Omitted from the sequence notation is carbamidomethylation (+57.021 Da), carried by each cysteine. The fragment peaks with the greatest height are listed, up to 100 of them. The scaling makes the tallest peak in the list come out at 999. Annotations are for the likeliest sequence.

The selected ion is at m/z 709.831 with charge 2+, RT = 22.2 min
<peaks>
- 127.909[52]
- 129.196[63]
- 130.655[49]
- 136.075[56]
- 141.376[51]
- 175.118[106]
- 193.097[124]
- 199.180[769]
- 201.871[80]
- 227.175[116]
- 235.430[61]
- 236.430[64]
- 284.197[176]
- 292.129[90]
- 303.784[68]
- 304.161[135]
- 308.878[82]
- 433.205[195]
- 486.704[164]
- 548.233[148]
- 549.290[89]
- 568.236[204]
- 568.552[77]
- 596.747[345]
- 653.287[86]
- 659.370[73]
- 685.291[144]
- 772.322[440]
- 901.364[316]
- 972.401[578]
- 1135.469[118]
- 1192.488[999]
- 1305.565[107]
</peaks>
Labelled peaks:
175.118  y1
304.161  y2
433.205  y3
548.233  y4
685.291  y5
772.322  y6
901.364  y7
972.401  y8
486.704  y8^2+
1135.469  y9
568.236  y9^2+
1192.488  y10
596.747  y10^2+
1305.565  y11
653.287  y11^2+
227.175  b2
284.197  b3
199.180  a2
292.129  int(GYA)
136.075  immonium Y
Peptide call: LIGYAESHDEER, 99%
Modified residues: none
Monoisotopic mass: 1417.6474 Da
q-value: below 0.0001
Protein: Candidate alpha-glycosidase Glycoside hydrolase family 13 (Fjoh_1408, A5FK34)
Stretches of unproven order: none

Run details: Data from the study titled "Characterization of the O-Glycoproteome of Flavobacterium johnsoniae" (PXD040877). The biological material was derived from Flavobacterium johnsoniae UW101. The sample: strain: UW101; extract: SDS-PAGE gel bands, trypsin digest. The protease here was trypsin. The measurements were made on Orbitrap Fusion Lumos.